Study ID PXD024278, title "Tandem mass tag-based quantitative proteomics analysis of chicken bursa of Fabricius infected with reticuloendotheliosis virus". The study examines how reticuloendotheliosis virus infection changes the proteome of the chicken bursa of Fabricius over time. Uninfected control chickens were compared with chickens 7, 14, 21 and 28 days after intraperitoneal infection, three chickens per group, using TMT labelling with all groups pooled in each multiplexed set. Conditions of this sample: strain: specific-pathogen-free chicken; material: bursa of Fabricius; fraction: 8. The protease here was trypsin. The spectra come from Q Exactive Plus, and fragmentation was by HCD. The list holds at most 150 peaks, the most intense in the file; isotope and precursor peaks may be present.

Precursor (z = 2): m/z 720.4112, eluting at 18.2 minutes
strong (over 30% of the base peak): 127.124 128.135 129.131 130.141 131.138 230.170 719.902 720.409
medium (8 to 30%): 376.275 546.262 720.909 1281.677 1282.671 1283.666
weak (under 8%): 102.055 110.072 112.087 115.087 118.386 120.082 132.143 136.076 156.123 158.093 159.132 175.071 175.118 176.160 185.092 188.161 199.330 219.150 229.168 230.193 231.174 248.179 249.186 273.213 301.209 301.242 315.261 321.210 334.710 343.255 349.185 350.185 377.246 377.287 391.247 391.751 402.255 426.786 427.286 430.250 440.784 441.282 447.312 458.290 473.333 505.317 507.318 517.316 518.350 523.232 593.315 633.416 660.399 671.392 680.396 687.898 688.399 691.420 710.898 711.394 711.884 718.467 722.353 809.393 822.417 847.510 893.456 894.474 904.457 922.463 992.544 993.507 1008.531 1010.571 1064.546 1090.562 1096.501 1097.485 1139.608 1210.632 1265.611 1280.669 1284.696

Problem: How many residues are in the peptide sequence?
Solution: Number of residues: 9.

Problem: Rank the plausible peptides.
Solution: [TMT6plex]-AQ[Deamidated]YESIAAK[TMT6plex] (99%)

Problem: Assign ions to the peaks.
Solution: imm E = 102.055 | tag reporter = 127.124 | tag reporter = 128.135 | tag reporter = 129.131 | tag reporter = 130.141 | tag reporter = 131.138 | tag reporter isotope = 132.143 | imm Y = 136.076 | intact tag = 230.170 | intact tag isotope = 231.174 | a1 = 273.213 | b1 = 301.209 | y1 = 376.275 | a2 = 402.255 | b2 = 430.250 | y2 = 447.312 | y3 = 518.350 | b3 = 593.315 | y5 = 718.467 | precursor++ = 720.409 | precursor++ isotope = 720.909 | b4 = 722.353 | b5 = 809.393 | y6 = 847.510 | a6 = 894.474 | b6-H2O = 904.457 | b6 = 922.463 | b7 = 993.507 | y7 = 1010.571 | b8 = 1064.546 | y8 = 1139.608

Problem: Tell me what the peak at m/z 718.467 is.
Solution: m/z 718.467 is due to y5, that is, the last 5 residues (SIAAK), charge 1+.

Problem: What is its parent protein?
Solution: Desmin (DES, P02542), residues 271 to 279; the same sequence is also encoded elsewhere (other genes: 3).

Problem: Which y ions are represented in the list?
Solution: y1, y2, y3, y5, y6, y7 and y8.

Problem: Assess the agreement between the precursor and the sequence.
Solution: The error is +0.4 ppm relative to the theoretical m/z of 720.4109.